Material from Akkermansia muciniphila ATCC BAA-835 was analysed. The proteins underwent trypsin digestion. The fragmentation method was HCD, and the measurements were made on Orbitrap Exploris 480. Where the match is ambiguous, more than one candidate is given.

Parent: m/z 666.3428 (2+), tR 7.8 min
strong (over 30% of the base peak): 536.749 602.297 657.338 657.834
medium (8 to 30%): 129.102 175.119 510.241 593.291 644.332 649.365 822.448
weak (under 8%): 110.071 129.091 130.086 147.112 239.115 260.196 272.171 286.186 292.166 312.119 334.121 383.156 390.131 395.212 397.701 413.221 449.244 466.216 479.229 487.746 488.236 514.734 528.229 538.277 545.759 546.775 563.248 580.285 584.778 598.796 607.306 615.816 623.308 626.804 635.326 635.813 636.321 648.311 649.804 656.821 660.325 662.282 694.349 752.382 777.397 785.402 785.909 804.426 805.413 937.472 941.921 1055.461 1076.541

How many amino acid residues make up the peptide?
Length: 10 residues.

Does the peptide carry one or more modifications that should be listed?
None.

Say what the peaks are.
y1 +K 147.112
y2 +L 260.196
y4 +YD 538.277
y6 +QR 822.448
y7 +D 937.472
y9++ +HR 615.816
b2 +TH 239.115
b3 +R 395.212
b4 +D 510.241
b6++ +QR 397.701
b7++ +Y 479.229
b8++ +D 536.749
b9++ +L 593.291
y1-H2O 129.102
y1-NH3 130.086
y6-H2O 804.426
y6-NH3 805.413
y8-NH3 1076.541
y9-NH3++ 607.306
b8-NH3 1055.461
b8-NH3++ 528.229
b9-NH3++ 584.778
p-H2O++ 657.338
p-NH3++ 657.834
immonium H 110.071

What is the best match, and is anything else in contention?
THRDQRYDLK (confidence 99%)